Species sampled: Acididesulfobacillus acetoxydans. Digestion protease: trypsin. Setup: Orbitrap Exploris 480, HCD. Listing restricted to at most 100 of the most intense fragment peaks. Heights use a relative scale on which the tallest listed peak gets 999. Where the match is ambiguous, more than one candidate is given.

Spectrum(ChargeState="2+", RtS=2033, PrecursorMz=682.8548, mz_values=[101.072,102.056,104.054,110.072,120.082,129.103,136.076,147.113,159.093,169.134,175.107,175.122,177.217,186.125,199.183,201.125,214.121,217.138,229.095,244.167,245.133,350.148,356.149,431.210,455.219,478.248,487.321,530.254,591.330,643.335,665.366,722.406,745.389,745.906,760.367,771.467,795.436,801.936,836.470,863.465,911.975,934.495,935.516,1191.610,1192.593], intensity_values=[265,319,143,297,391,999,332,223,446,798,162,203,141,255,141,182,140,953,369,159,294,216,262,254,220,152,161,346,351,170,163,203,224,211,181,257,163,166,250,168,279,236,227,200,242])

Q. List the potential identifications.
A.
#1 LMWYKLPEEVG, confident

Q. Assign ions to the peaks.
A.
  175.107 y2
  530.254 y5
  643.335 y6
  934.495 y8
  245.133 b2
  431.210 b3
  217.138 a2
  356.149 int. PEE
  455.219 int. PEEV
  478.248 int. WYK
  591.330 int. WYKL
  102.056 Imm-E
  104.054 Imm-M
  136.076 Imm-Y
  159.093 Imm-W